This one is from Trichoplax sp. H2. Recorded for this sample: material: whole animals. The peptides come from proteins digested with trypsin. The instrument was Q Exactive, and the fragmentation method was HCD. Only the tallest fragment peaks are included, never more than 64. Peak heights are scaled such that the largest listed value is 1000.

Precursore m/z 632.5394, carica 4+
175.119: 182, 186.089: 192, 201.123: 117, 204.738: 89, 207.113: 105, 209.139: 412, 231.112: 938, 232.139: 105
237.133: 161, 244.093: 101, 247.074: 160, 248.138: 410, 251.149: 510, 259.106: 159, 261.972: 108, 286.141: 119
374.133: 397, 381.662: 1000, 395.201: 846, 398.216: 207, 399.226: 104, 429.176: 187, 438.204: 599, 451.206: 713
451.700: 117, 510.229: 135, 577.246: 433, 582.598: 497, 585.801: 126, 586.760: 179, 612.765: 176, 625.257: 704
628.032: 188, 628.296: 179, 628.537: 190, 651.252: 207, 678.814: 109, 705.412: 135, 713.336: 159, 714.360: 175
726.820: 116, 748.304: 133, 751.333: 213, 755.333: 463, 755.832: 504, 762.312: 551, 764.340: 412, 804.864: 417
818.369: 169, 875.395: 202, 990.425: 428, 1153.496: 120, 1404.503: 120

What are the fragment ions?
mz,ion
175.119,y1
232.139,y2
395.201,y3
510.229,y4
625.257,y5
762.312,y6
381.662,y6^2
875.395,y7
438.204,y7^2
990.425,y8
1153.496,y9
577.246,y9^2
612.765,y10^2
726.820,y12^2
755.333,y13^2
804.864,y14^2
582.598,y15^3
751.333,y19^3
259.106,b2-NH3
374.133,b3-NH3
651.252,b5-H2O
764.340,b6-H2O
451.206,b7-H2O^2
451.700,b7-NH3^2
586.760,b10-H2O^2
678.814,b12-H2O^2
248.138,a2
628.032,parent-H2O^4
209.139,int(HV-CO)
237.133,int(HV)
247.074,int(DM)
251.149,int(LH)
286.141,int(GDI)
398.216,int(FLH)
755.832,y13^2 M+1

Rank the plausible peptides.
QFDMFLHVGDIAYDLHDDYGR
Reliability: almost certain

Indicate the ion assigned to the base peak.
The peak at m/z 381.662 is assigned to y6^2, which represents the last 6 residues (HDDYGR), charge 2+.

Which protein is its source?
Calcineurin-like phosphoesterase domain-containing protein (TRIADDRAFT_54665, B3RSN1, Trichoplax adhaerens), residues 30 to 50.